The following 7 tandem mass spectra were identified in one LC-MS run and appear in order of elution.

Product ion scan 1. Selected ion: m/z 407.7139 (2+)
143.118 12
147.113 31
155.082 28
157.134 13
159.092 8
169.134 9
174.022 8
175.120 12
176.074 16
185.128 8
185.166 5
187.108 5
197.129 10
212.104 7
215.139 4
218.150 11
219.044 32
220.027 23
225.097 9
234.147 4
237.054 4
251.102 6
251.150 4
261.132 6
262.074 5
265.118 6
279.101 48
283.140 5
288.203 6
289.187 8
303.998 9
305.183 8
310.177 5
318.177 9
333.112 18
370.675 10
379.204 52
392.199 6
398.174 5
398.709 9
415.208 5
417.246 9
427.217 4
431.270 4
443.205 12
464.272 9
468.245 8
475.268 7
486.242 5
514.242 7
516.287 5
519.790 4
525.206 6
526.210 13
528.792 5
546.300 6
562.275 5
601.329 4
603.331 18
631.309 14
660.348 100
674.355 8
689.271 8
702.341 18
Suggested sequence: GPGGAWAAK 99%
Measured neutral mass: 813.413 Da
Marked peaks:
143.118 12 ?
147.113 31 y1
155.082 28 b2
157.134 13 ?
159.092 8 immonium W
169.134 9 ?
174.022 8 ?
175.120 12 ?
176.074 16 ?
185.128 8 ?
185.166 5 ?
187.108 5 ?
197.129 10 ?
212.104 7 b3
215.139 4 ?
218.150 11 y2
219.044 32 ?
220.027 23 ?
225.097 9 ?
234.147 4 ?
237.054 4 ?
251.102 6 ?
251.150 4 ?
261.132 6 ?
262.074 5 ?
265.118 6 ?
279.101 48 ?
283.140 5 internal PGGA
288.203 6 ?
289.187 8 y3
303.998 9 ?
305.183 8 ?
310.177 5 ?
318.177 9 ?
333.112 18 ?
370.675 10 ?
379.204 52 y8 2+
392.199 6 ?
398.174 5 ?
398.709 9 prec-H2O 2+
415.208 5 ?
417.246 9 ?
427.217 4 ?
431.270 4 ?
443.205 12 ?
464.272 9 ?
468.245 8 ?
475.268 7 y4
486.242 5 ?
514.242 7 ?
516.287 5 ?
519.790 4 ?
525.206 6 ?
526.210 13 ?
528.792 5 ?
546.300 6 y5
562.275 5 ?
601.329 4 ?
603.331 18 y6
631.309 14 ?
660.348 100 y7
674.355 8 ?
689.271 8 ?
702.341 18 ?

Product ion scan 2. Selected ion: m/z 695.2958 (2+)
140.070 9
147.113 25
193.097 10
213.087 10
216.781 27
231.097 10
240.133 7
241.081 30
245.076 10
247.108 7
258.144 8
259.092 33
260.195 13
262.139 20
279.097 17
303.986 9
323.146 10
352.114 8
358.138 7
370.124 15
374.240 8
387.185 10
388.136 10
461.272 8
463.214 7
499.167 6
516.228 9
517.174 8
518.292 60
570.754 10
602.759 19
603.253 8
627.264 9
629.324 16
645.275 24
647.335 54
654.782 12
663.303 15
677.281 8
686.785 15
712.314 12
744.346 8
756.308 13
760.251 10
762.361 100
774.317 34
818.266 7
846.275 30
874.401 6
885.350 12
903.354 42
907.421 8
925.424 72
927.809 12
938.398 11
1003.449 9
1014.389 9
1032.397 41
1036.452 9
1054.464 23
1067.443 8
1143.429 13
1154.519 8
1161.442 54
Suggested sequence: ANHEDWEM[+15.9949]VSR 90%
Taxon: Bos taurus
Measured neutral mass: 1388.577 Da
Marked peaks:
140.070 9 ?
147.113 25 ?
193.097 10 ?
213.087 10 ?
216.781 27 ?
231.097 10 ?
240.133 7 ?
241.081 30 ?
245.076 10 ?
247.108 7 ?
258.144 8 ?
259.092 33 ?
260.195 13 ?
262.139 20 ?
279.097 17 ?
303.986 9 ?
323.146 10 b3
352.114 8 ?
358.138 7 ?
370.124 15 ?
374.240 8 ?
387.185 10 ?
388.136 10 ?
461.272 8 ?
463.214 7 ?
499.167 6 ?
516.228 9 ?
517.174 8 ?
518.292 60 ?
570.754 10 y9-CH4SO 2+
602.759 19 y9 2+
603.253 8 ?
627.264 9 ?
629.324 16 ?
645.275 24 ?
647.335 54 ?
654.782 12 ?
663.303 15 ?
677.281 8 ?
686.785 15 prec-NH3 2+
712.314 12 ?
744.346 8 ?
756.308 13 ?
760.251 10 ?
762.361 100 ?
774.317 34 ?
818.266 7 ?
846.275 30 ?
874.401 6 y7-CH4SO
885.350 12 ?
903.354 42 ?
907.421 8 ?
925.424 72 ?
927.809 12 ?
938.398 11 y7
1003.449 9 y8-CH4SO
1014.389 9 ?
1032.397 41 ?
1036.452 9 ?
1054.464 23 ?
1067.443 8 y8
1143.429 13 ?
1154.519 8 ?
1161.442 54 ?
Probable second peptide in the scan: KEEEEEEEEYDEGSNLK/3 at m/z 695.96, with y1 at 147.113, b2 at 258.144, y2 at 260.195, y3 at 374.240, b3 at 387.185, y4 at 461.272, b4 at 516.228, y5 at 518.292, b5 at 645.275, y6 at 647.335, y7 at 762.361, b6 at 774.317, b7 at 903.354, y8 at 925.424, b8 at 1032.397, y9 at 1054.464, b9 at 1161.442

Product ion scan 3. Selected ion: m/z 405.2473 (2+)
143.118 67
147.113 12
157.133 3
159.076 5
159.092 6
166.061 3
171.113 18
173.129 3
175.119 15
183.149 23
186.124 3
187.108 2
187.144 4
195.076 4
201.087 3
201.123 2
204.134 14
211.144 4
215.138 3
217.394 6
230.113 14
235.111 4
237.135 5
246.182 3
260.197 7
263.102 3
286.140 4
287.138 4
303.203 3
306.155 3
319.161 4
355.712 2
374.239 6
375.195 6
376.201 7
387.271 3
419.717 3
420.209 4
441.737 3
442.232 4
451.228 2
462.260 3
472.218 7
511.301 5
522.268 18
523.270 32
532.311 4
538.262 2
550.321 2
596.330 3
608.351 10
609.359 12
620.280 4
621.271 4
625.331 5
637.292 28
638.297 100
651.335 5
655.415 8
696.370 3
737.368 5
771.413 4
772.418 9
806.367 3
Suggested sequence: GPPVVGGVK 90%
Taxon: Bos taurus
Measured neutral mass: 808.480 Da
Marked peaks:
143.118 67 ?
147.113 12 y1
157.133 3 ?
159.076 5 ?
159.092 6 ?
166.061 3 ?
171.113 18 ?
173.129 3 ?
175.119 15 ?
183.149 23 ?
186.124 3 ?
187.108 2 ?
187.144 4 ?
195.076 4 ?
201.087 3 ?
201.123 2 ?
204.134 14 ?
211.144 4 ?
215.138 3 ?
217.394 6 ?
230.113 14 ?
235.111 4 ?
237.135 5 ?
246.182 3 y2
260.197 7 ?
263.102 3 ?
286.140 4 ?
287.138 4 ?
303.203 3 y3
306.155 3 ?
319.161 4 ?
355.712 2 ?
374.239 6 ?
375.195 6 ?
376.201 7 ?
387.271 3 ?
419.717 3 ?
420.209 4 ?
441.737 3 ?
442.232 4 ?
451.228 2 ?
462.260 3 ?
472.218 7 ?
511.301 5 ?
522.268 18 ?
523.270 32 ?
532.311 4 ?
538.262 2 ?
550.321 2 ?
596.330 3 ?
608.351 10 ?
609.359 12 ?
620.280 4 ?
621.271 4 ?
625.331 5 ?
637.292 28 ?
638.297 100 ?
651.335 5 ?
655.415 8 y7
696.370 3 ?
737.368 5 ?
771.413 4 ?
772.418 9 ?
806.367 3 ?

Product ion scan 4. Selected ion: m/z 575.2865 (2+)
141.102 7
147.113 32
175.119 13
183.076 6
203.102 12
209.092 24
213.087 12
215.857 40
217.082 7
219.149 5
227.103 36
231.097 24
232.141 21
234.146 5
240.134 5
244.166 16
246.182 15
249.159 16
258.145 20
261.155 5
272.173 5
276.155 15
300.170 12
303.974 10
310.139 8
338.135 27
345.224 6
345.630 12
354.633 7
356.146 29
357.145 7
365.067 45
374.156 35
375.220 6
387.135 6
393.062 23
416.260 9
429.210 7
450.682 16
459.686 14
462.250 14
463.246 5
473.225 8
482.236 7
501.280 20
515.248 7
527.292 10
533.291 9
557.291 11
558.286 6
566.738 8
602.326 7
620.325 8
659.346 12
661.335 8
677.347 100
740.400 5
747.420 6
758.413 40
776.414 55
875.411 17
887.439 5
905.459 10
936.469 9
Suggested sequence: [+42.0106]-TTEVGSASEVK 99%
Taxon: Bos taurus
Measured neutral mass: 1148.558 Da
Marked peaks:
141.102 7 ?
147.113 32 y1
175.119 13 ?
183.076 6 ?
203.102 12 internal TE-CO
209.092 24 ?
213.087 12 internal TE-H2O
215.857 40 ?
217.082 7 internal SE
219.149 5 ?
227.103 36 b2-H2O
231.097 24 internal TE
232.141 21 ?
234.146 5 ?
240.134 5 ?
244.166 16 ?
246.182 15 y2
249.159 16 ?
258.145 20 y5-H2O 2+
261.155 5 ?
272.173 5 ?
276.155 15 ?
300.170 12 ?
303.974 10 ?
310.139 8 ?
338.135 27 ?
345.224 6 ?
345.630 12 ?
354.633 7 ?
356.146 29 b3-H2O
357.145 7 ?
365.067 45 ?
374.156 35 b3
375.220 6 y3
387.135 6 ?
393.062 23 ?
416.260 9 ?
429.210 7 ?
450.682 16 ?
459.686 14 ?
462.250 14 y4
463.246 5 ?
473.225 8 b4
482.236 7 ?
501.280 20 ?
515.248 7 ?
527.292 10 ?
533.291 9 y5
557.291 11 ?
558.286 6 ?
566.738 8 ?
602.326 7 ?
620.325 8 y6
659.346 12 ?
661.335 8 ?
677.347 100 y7
740.400 5 ?
747.420 6 ?
758.413 40 y8-H2O
776.414 55 y8
875.411 17 ?
887.439 5 y9-H2O
905.459 10 y9
936.469 9 ?

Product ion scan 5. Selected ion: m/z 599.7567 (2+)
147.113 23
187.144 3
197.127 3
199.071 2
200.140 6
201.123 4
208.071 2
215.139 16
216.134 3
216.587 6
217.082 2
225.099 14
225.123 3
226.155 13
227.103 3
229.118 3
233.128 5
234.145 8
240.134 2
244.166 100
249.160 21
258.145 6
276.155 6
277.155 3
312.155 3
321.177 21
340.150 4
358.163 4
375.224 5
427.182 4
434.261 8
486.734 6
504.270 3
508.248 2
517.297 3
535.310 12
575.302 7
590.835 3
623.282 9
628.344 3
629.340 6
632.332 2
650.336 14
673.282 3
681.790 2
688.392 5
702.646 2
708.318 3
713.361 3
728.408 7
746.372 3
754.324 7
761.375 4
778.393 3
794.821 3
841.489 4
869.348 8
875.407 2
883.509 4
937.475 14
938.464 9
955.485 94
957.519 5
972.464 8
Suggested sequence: ESIDMGMNSSK 99%
Taxon: Bos taurus
Measured neutral mass: 1197.499 Da
Marked peaks:
147.113 23 y1
187.144 3 ?
197.127 3 ?
199.071 2 b2-H2O
200.140 6 ?
201.123 4 ?
208.071 2 ?
215.139 16 ?
216.134 3 y2-H2O
216.587 6 ?
217.082 2 b2
225.099 14 ?
225.123 3 ?
226.155 13 ?
227.103 3 ?
229.118 3 ?
233.128 5 ?
234.145 8 y2
240.134 2 ?
244.166 100 ?
249.160 21 ?
258.145 6 ?
276.155 6 ?
277.155 3 ?
312.155 3 b3-H2O
321.177 21 y3
340.150 4 ?
358.163 4 ?
375.224 5 ?
427.182 4 b4-H2O
434.261 8 ?
486.734 6 ?
504.270 3 ?
508.248 2 ?
517.297 3 ?
535.310 12 ?
575.302 7 ?
590.835 3 ?
623.282 9 y6
628.344 3 ?
629.340 6 ?
632.332 2 ?
650.336 14 ?
673.282 3 ?
681.790 2 ?
688.392 5 ?
702.646 2 ?
708.318 3 ?
713.361 3 ?
728.408 7 ?
746.372 3 ?
754.324 7 y7
761.375 4 ?
778.393 3 ?
794.821 3 ?
841.489 4 ?
869.348 8 y8
875.407 2 ?
883.509 4 ?
937.475 14 ?
938.464 9 ?
955.485 94 ?
957.519 5 ?
972.464 8 ?
Probable second peptide in the scan: EIDLVNRDPK/2 at m/z 599.82, with y2 at 244.166, b3 at 358.163, y5 at 629.340, y6 at 728.408, y7 at 841.489, b8 at 955.485

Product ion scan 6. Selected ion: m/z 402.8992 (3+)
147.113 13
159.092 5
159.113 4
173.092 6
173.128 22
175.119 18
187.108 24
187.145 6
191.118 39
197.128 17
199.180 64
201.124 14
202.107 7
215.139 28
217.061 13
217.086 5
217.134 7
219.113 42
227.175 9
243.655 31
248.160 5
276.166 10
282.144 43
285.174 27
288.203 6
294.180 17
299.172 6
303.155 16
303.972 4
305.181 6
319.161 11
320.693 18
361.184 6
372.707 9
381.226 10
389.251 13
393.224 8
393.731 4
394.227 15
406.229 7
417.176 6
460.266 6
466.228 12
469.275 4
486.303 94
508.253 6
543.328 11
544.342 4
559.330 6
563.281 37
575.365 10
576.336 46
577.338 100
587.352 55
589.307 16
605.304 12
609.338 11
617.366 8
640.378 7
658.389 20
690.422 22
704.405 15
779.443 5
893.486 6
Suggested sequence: LTVNGIVEPHK 90%
Taxon: Bos taurus
Measured neutral mass: 1205.676 Da
Marked peaks:
147.113 13 y1
159.092 5 ?
159.113 4 ?
173.092 6 ?
173.128 22 ?
175.119 18 ?
187.108 24 ?
187.145 6 a2
191.118 39 y3 2+
197.128 17 b2-H2O
199.180 64 ?
201.124 14 ?
202.107 7 ?
215.139 28 b2
217.061 13 ?
217.086 5 ?
217.134 7 ?
219.113 42 ?
227.175 9 ?
243.655 31 ?
248.160 5 ?
276.166 10 ?
282.144 43 ?
285.174 27 ?
288.203 6 ?
294.180 17 ?
299.172 6 ?
303.155 16 ?
303.972 4 ?
305.181 6 ?
319.161 11 ?
320.693 18 ?
361.184 6 ?
372.707 9 ?
381.226 10 y3
389.251 13 ?
393.224 8 ?
393.731 4 ?
394.227 15 ?
406.229 7 ?
417.176 6 ?
460.266 6 ?
466.228 12 ?
469.275 4 ?
486.303 94 ?
508.253 6 ?
543.328 11 ?
544.342 4 ?
559.330 6 ?
563.281 37 ?
575.365 10 ?
576.336 46 ?
577.338 100 ?
587.352 55 ?
589.307 16 ?
605.304 12 ?
609.338 11 y5
617.366 8 ?
640.378 7 ?
658.389 20 ?
690.422 22 ?
704.405 15 y6-H2O
779.443 5 y7
893.486 6 y8
Probable second peptide in the scan: FATPLTR/2 at m/z 403.23, with y1 at 175.119, b2 at 219.113, y2 at 276.166, y3 at 389.251, y4 at 486.303, y5 at 587.352, y6 at 658.389

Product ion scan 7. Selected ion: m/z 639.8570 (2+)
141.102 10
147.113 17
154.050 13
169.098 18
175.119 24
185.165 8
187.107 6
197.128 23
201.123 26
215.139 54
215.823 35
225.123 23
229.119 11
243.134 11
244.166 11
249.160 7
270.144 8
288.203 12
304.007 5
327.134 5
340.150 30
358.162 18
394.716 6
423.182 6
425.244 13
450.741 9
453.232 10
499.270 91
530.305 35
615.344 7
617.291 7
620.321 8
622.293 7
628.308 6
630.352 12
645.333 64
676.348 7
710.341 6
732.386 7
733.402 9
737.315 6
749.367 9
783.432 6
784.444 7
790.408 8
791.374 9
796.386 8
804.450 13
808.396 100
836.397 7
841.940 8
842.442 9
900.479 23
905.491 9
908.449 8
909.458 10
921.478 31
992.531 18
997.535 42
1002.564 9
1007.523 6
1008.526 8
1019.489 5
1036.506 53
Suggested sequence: APIPPASVEELR 99%
Taxon: Bos taurus
Measured neutral mass: 1277.699 Da
Marked peaks:
141.102 10 a2
147.113 17 ?
154.050 13 ?
169.098 18 b2
175.119 24 y1
185.165 8 ?
187.107 6 ?
197.128 23 ?
201.123 26 ?
215.139 54 ?
215.823 35 ?
225.123 23 ?
229.119 11 ?
243.134 11 ?
244.166 11 ?
249.160 7 ?
270.144 8 ?
288.203 12 y2
304.007 5 ?
327.134 5 ?
340.150 30 ?
358.162 18 ?
394.716 6 ?
423.182 6 ?
425.244 13 ?
450.741 9 y8 2+
453.232 10 ?
499.270 91 y9 2+
530.305 35 ?
615.344 7 ?
617.291 7 ?
620.321 8 ?
622.293 7 ?
628.308 6 ?
630.352 12 ?
645.333 64 ?
676.348 7 ?
710.341 6 ?
732.386 7 y6
733.402 9 ?
737.315 6 ?
749.367 9 ?
783.432 6 ?
784.444 7 ?
790.408 8 ?
791.374 9 ?
796.386 8 ?
804.450 13 ?
808.396 100 ?
836.397 7 ?
841.940 8 ?
842.442 9 ?
900.479 23 y8
905.491 9 ?
908.449 8 ?
909.458 10 ?
921.478 31 ?
992.531 18 ?
997.535 42 y9
1002.564 9 ?
1007.523 6 ?
1008.526 8 ?
1019.489 5 ?
1036.506 53 ?
Probable second peptide in the scan: ELDLYDNQIR/2 at m/z 639.82, with b2 at 243.134, b3 at 358.162, y4 at 530.305, y5 at 645.333, y6 at 808.396, y7 at 921.478, y8 at 1036.506

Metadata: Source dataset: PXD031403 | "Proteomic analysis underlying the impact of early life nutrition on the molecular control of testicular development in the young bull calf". The sample was sourced from Bos taurus. The sample: material: testes parenchyma. Peptides were produced with trypsin as the protease. How were the spectra acquired? On Q Exactive, using HCD.